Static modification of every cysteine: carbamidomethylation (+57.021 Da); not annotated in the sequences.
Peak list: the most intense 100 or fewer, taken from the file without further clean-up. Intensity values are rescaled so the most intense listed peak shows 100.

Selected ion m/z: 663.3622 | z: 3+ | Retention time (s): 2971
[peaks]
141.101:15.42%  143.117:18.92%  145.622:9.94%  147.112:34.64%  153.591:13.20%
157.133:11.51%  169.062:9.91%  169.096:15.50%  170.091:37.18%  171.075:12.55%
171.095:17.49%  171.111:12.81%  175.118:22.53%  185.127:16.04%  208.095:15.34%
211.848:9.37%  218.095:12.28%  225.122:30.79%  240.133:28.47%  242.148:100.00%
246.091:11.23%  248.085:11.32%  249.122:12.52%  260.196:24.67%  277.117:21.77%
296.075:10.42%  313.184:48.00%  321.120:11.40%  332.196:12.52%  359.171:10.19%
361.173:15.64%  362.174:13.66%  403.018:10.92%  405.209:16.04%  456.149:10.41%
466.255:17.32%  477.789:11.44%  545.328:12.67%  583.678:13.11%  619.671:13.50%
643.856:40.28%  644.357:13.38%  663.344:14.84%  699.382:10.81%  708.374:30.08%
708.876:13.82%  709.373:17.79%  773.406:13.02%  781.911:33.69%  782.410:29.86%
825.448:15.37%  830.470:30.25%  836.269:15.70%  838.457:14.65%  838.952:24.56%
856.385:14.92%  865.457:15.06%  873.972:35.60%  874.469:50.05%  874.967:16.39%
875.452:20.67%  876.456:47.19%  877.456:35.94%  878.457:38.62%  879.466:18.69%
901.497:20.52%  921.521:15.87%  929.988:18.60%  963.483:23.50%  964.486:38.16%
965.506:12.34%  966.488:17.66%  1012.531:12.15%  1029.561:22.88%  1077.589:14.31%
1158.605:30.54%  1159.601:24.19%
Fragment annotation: 147.112 -> y1; 225.122 -> b2-17; 242.148 -> b2; 260.196 -> y2; 313.184 -> b3; 332.196 -> int. ALF; 405.209 -> int. FEK; 643.856 -> y11^2; 644.357 -> y11^2 iso1; 708.374 -> y12^2; 708.876 -> y12^2 iso1; 709.373 -> y12^2 iso2; 773.406 -> y13-17^2; 781.911 -> y13^2; 782.410 -> y13^2 iso1; 830.470 -> b7; 838.457 -> y14^2; 838.952 -> y14^2 iso1; 865.457 -> y15-17^2; 873.972 -> y15^2; 874.469 -> y15^2 iso1; 874.967 -> y15^2 iso2; 901.497 -> y8; 1012.531 -> y9-17; 1029.561 -> y9; 1158.605 -> b10; 1159.601 -> b10 iso1
Candidate: LQALFEKEQAGVREEIK
Assignment confidence: very strong
Competing matches: none
Modified residues: none | Formula: C88H146N24O28 | Theoretical neutral mass: 1987.0738 Da | Matched intensity: 47% | Backbone bonds with an ion: 11 of 16 | Species: Nitrospira moscoviensis

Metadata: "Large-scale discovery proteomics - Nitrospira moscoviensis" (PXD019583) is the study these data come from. In terms of species, the sample is from Nitrospira moscoviensis. Experimental condition: run type: fraction series; strain: M-1; genome: NZ_CP011801.1; material: cells; medium: NOB mineral salts medium with nitrite; setting: membrane bioreactor, steady state; extract: soluble protein fraction, high pH reversed-phase fractionated; fraction: high pH fraction 8. The protease used was trypsin. Instrument | Q Exactive.